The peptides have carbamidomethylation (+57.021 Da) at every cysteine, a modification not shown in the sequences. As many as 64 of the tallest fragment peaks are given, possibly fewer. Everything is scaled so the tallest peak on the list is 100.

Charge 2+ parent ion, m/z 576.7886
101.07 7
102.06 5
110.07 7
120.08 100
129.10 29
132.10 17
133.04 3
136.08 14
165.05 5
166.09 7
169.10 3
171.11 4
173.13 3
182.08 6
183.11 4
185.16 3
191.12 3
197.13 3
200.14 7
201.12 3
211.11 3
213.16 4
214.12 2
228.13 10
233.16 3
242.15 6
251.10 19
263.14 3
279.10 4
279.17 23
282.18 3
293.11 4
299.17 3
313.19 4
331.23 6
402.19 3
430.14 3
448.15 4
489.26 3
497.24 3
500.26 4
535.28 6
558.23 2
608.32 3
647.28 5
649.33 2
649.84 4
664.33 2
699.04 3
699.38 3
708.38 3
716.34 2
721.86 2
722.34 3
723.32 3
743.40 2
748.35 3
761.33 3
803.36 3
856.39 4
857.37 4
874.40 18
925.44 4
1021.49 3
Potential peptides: {"LNAKCESAFL": "secure"}
Mods: only the fixed ones
Calculated monoisotopic mass: 1151.5645 Da
Precursor mass error: -1.6 ppm
Cleavages seen: 6 of 9
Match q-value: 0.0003
Protein match: Large ribosomal subunit protein eL24 (RPL24, P83731)
Location: 32-41
Measured neutral mass: 1151.563 Da
Explained peaks: imm F (120.08), y2 (279.17), b8 (874.40), y1 (132.10), b2 (228.13), a2 (200.14), imm E (102.06), internal CESA (448.15), b8-NH3 (857.37), b8-H2O (856.39), y8 (925.44), b3 (299.17), b9 (1021.49), b7 (803.36), b7++ (402.19), b2-NH3 (211.11), imm C(cam) (133.04), b6 (716.34)

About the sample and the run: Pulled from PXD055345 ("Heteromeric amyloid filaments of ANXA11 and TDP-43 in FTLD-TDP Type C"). Material from Homo sapiens was analysed. Experimental condition: material: prefrontal cortex, sarkosyl-insoluble filament extract; clinical group: FTLD-TDP type C; extract: sarkosyl-insoluble, chymotrypsin digest; fraction: 2. enzyme=chymotrypsin. MS instrument: Q Exactive Plus | fragmentation: HCD.